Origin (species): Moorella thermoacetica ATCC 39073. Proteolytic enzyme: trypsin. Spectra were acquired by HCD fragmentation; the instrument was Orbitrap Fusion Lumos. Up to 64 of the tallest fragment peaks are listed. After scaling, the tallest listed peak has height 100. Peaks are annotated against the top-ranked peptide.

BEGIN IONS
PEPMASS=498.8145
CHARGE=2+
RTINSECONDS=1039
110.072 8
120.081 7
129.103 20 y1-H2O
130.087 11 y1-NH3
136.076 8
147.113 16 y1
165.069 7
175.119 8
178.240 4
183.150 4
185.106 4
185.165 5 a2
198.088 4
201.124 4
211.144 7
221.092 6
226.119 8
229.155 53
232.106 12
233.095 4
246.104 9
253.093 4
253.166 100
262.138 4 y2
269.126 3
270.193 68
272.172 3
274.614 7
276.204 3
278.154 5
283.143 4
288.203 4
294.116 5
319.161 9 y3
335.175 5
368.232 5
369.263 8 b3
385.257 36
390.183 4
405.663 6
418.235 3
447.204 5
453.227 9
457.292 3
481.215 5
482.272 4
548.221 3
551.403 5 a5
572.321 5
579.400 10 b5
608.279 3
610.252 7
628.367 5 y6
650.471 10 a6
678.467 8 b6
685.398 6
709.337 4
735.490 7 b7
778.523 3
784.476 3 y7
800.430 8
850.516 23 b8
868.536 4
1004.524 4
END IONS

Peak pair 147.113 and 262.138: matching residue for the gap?
A gap of 115.025 fits aspartate (D), residue mass 115.027.

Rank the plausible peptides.
LVRPIVGDK
Confidence: 99%
Could also be: none close
Further peaks fit a co-eluting peptide: HDTHGFDIDRPGK [z=3] - 253.093 b2; 457.292 y4; 548.221 b5; 685.398 y6; 800.430 y7; 1004.524 y9